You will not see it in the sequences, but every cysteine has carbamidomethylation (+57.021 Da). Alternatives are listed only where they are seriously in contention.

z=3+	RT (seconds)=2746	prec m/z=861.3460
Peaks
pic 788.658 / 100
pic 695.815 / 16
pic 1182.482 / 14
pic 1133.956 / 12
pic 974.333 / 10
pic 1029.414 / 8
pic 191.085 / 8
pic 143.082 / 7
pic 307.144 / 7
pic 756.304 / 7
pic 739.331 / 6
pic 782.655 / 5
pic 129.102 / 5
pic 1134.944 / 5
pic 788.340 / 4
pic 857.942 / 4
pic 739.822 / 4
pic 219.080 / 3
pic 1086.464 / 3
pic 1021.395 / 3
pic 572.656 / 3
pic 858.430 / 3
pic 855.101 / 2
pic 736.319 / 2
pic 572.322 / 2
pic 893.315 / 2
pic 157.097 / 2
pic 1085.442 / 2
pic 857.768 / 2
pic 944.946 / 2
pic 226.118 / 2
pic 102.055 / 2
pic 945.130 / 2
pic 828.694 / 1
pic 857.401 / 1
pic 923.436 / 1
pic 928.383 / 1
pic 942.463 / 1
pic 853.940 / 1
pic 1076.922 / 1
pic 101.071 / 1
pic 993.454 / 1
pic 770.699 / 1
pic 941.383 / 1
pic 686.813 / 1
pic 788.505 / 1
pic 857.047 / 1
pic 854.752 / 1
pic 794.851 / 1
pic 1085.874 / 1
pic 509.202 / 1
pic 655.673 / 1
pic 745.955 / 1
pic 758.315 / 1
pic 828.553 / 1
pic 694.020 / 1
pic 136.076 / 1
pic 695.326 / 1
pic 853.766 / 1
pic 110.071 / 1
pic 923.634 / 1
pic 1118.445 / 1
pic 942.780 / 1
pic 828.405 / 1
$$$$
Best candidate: SMPPQCSCEDIRLN(deam)SCHSDCK - highly likely
Calculated mass: 2581.0124 Da | Precursor mass error: +1.5 ppm | Backbone bonds with an ion: 8 of 20 | Measured neutral mass: 2581.016 Da | Stretches of unproven order: S1-M2, P4-Q5, S7-D10, I11-N14, S15-H17, S18-D19, C20-K21
Peak assignments:
immonium Q	101.071
immonium E	102.055
immonium H	110.071
y1-H2O	129.102
a2	191.085
b2	219.080
y2	307.144
y4	509.202
y11-H2O^2	686.813
y11^2	695.815
y18^3	756.304
y19^3	788.658
y7	893.315
y15^2	941.383
y16^2	1021.395
y17-NH3^2	1076.922
y18^2	1133.956
y19^2	1182.482

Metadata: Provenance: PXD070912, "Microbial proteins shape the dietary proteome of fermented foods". Sample details: material: tempeh; extract: SDS lysate, S-Trap tryptic peptides. Digestion protease: trypsin. Acquired on Orbitrap Exploris 480 with HCD.